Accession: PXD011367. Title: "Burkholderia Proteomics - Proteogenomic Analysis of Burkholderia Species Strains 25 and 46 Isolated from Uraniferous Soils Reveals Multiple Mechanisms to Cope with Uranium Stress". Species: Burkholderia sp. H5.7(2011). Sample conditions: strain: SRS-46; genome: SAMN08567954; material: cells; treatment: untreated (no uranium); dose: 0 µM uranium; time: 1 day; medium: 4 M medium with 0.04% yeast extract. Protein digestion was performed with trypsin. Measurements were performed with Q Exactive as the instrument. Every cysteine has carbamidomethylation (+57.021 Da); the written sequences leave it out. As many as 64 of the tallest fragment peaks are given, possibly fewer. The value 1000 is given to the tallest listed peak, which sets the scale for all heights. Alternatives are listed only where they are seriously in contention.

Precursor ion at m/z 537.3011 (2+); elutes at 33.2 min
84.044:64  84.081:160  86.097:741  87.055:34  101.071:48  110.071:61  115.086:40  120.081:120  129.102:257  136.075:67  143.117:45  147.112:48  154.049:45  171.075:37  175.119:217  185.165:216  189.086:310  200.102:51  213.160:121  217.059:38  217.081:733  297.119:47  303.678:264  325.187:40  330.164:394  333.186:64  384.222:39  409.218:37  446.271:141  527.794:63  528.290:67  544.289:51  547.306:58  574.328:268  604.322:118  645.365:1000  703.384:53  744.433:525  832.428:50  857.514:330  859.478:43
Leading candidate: SELVAQLASR
Conf.: confident
Mods: none
Molecular formula: C45H80N14O16
Monoisotopic mass: 1072.5877 Da
Bonds covered: 7 of 9
Measured neutral mass: 1072.588 Da
Residues whose order the peaks leave open: S1-E2, A8-S9
Assigned peaks:
84.044	imm. E-H2O
86.097	imm. L/I
101.071	imm. Q
175.119	y1
185.165	internal LV-CO
189.086	a2
200.102	internal AQ
213.160	internal LV
217.081	b2
330.164	b3
333.186	y3
384.222	internal AQLA
446.271	y4
528.290	precursor-H2O^2+
574.328	y5
645.365	y6
744.433	y7
857.514	y8